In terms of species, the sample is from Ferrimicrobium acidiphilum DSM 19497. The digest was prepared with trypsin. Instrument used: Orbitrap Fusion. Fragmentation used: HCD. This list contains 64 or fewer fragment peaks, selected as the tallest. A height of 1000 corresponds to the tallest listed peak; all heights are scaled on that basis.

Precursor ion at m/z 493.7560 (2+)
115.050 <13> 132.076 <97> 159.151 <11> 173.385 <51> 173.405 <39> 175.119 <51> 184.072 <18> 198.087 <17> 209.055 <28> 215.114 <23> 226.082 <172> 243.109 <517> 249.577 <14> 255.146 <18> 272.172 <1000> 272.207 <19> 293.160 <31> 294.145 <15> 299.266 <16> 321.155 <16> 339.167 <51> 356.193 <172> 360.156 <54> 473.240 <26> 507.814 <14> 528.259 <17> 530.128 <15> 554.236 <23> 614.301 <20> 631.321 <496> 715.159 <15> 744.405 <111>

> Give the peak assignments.
175.119	y1 +R
272.172	y2 +P
631.321	y5 +PFD
744.405	y6 +I
243.109	b2 +NQ
356.193	b3 +I
255.146	y2-17
226.082	b2-17
339.167	b3-17
215.114	a2
360.156	int. PFD
473.240	int. IPFD

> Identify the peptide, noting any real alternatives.
NQIPFDPR [very high, 99%]

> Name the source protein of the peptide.
Serine hydroxymethyltransferase (glyA, A0A0D8FYN4), residues 355 to 362.

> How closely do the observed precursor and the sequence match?
The expected m/z is 493.7563, making the error -0.7 ppm.